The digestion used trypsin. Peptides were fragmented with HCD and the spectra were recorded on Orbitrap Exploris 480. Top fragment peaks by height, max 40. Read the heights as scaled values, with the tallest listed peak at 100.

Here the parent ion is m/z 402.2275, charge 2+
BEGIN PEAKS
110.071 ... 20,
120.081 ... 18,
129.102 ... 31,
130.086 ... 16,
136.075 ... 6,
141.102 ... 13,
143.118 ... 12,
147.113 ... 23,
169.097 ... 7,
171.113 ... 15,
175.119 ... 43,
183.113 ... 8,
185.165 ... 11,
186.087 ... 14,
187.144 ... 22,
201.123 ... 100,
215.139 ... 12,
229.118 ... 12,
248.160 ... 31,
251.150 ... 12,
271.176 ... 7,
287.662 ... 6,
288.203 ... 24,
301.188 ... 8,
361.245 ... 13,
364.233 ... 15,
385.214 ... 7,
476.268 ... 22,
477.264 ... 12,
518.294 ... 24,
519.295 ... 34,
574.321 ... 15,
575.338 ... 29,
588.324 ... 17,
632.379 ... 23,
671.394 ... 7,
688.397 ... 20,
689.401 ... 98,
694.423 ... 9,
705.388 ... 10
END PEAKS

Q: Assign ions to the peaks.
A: 147.11 [y1 +K]; 248.16 [y2 +T]; 361.25 [y3 +I]; 476.27 [y4 +D]; 575.34 [y5 +V]; 229.12 [b2 +DL]; 129.10 [y1-H2O]; 130.09 [y1-NH3]; 671.39 [y6-NH3]; 201.12 [a2]

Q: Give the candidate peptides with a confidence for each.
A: DLVDITK
Probability correct: 90%
Runners-up: none